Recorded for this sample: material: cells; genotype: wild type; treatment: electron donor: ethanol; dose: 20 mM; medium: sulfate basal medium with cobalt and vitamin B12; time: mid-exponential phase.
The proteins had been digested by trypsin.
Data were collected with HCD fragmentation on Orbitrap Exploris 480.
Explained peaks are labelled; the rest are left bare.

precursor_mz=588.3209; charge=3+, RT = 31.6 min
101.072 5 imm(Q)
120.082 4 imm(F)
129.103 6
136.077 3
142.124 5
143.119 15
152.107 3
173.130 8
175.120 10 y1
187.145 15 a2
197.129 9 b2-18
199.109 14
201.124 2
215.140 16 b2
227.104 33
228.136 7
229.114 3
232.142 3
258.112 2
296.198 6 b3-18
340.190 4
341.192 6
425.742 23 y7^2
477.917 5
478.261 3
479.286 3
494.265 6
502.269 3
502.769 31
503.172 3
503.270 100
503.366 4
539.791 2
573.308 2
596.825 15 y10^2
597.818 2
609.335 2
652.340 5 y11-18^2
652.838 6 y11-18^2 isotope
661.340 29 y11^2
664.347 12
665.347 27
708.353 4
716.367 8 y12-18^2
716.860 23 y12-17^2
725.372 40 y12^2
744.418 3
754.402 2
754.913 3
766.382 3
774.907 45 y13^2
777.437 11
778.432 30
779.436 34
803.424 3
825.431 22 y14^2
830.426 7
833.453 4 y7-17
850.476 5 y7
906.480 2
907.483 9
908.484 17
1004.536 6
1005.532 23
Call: LTVQENLDMGAFLRR (0.90)
Calculated monoisotopic mass: 1761.9196 Da; Error: +12.1 ppm; Backbone bonds with an ion: 7 of 14; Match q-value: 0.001; Protein: ABC transporter ATP-binding protein (livF, A0A4P6HUZ2); Measured neutral mass: 1761.941 Da